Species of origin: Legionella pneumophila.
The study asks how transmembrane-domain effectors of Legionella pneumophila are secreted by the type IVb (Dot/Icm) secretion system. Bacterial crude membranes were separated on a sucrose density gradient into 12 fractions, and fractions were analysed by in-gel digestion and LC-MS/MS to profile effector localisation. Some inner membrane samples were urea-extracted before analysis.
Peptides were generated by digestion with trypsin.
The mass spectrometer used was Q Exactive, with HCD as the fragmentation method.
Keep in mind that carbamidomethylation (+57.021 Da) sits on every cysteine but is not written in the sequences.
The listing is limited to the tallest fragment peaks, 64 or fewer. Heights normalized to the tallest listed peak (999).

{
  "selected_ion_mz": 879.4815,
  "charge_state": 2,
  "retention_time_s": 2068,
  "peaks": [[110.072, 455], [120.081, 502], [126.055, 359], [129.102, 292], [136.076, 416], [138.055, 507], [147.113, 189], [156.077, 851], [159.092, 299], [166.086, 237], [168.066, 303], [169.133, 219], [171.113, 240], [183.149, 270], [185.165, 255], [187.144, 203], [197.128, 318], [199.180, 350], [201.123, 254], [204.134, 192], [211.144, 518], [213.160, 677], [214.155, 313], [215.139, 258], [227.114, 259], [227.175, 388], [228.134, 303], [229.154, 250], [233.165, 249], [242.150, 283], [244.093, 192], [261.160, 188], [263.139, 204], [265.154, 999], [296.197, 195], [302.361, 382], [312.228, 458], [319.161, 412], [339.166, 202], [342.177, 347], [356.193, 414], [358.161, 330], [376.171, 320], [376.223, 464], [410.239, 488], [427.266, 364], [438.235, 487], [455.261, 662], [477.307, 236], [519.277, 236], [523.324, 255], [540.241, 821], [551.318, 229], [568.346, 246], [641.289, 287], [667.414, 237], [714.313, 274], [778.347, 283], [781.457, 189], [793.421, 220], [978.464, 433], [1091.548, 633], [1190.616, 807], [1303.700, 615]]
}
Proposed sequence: LGANVIVLVTHTPSEAH - 99%
Monoisotopic mass: 1756.9472 Da; Precursor mass error: +0.7 ppm; Intensity explained: 43%; Cleavages seen: 12 of 16; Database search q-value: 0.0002
Identified fragments: 110.07 (Imm-H); 156.08 (y1); 171.11 (b2); 214.16 (a3); 227.11 (y2); 242.15 (b3); 312.23 (VIV internal); 339.17 (b4-NH3); 342.18 (GANV internal); 356.19 (b4); 427.27 (a5); 438.24 (b5-NH3); 455.26 (b5); 540.24 (y5); 551.32 (b6-NH3); 568.35 (b6); 641.29 (y6); 667.41 (b7); 778.35 (y7); 978.46 (y9); 1091.55 (y10); 1190.62 (y11); 1303.70 (y12)